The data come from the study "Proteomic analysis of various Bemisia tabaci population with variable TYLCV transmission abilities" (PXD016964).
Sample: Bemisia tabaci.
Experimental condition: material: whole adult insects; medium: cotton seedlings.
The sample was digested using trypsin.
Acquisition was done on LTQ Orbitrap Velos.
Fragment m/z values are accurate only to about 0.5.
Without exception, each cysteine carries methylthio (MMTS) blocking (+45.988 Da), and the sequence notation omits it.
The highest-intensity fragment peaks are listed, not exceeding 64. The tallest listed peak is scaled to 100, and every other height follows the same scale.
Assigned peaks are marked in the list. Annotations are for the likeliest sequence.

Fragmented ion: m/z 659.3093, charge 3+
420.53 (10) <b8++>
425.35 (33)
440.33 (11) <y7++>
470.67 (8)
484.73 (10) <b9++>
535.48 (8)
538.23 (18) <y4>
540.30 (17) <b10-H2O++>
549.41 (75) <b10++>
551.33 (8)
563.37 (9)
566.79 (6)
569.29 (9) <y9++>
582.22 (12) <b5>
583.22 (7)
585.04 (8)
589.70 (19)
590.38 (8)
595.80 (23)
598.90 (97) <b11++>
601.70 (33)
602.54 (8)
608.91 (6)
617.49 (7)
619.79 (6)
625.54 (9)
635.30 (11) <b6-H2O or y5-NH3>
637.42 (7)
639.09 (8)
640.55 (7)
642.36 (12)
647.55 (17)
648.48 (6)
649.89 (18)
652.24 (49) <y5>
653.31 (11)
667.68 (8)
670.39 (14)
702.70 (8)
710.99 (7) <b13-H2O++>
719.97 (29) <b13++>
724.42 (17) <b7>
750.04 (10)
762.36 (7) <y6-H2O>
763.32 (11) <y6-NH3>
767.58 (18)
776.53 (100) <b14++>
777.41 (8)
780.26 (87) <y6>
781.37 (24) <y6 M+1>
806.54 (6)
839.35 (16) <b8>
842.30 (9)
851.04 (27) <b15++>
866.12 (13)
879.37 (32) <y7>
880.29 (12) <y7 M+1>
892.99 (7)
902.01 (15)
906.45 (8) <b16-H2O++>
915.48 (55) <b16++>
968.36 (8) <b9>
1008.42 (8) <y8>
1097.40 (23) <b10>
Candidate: RPQSIAADEEVQNLCEK (prob. 99%)
Modifications: only the fixed ones; Elemental formula: C80H134N24O30S2; Precursor mass error: -4.0 ppm; Explained intensity: 66%; Bond coverage: 11 of 16; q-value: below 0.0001; Organism: Bemisia tabaci; Order not fixed by the main ion series: R1-I5